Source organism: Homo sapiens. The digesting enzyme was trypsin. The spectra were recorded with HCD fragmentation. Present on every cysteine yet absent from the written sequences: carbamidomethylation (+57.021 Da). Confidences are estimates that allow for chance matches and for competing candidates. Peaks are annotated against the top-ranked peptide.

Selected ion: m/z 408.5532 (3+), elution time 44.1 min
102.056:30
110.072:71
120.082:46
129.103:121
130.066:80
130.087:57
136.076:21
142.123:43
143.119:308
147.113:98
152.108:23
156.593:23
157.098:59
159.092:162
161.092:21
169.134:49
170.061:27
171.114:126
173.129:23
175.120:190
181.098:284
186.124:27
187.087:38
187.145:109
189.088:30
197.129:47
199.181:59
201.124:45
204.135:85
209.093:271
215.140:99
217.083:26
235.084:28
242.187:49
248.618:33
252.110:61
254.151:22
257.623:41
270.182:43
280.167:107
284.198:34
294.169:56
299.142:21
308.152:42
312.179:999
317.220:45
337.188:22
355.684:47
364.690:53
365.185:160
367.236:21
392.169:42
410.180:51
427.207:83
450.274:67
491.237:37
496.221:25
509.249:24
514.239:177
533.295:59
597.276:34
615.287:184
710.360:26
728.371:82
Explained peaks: y1 (175.120), y2 (312.179), y2²⁺ (156.593), y3 (427.207), y4 (514.239), y4²⁺ (257.623), y5 (615.287), y6 (728.371), y6²⁺ (364.690), y2-H2O (294.169), y3-NH3 (410.180), y4-H2O²⁺ (248.618), y5-H2O (597.276), y5-H2O²⁺ (299.142), y6-H2O (710.360), y6-H2O²⁺ (355.684), b2-H2O (209.093), b4-H2O (365.185), a1 (102.056), VG-CO internal (129.103), GI-CO internal (143.119), VG internal (157.098), TS-CO internal (161.092), PV-CO internal (169.134), GI internal (171.114), LT-CO internal (187.145), TS internal (189.088), PV internal (197.129), LT internal (215.140), PVG internal (254.151), VGI internal (270.182), GIL internal (284.198), PVGI internal (367.236), imm H (110.072)
Candidate: EPVGILTSN(deam)HR
Estimated probability: 0.99
Theoretical neutral mass: 1222.6306 Da
Explained intensity: 68%
Bond coverage: 6 of 10
Precursor neutral mass: 1222.638 Da
Order taken from the database: E1-I5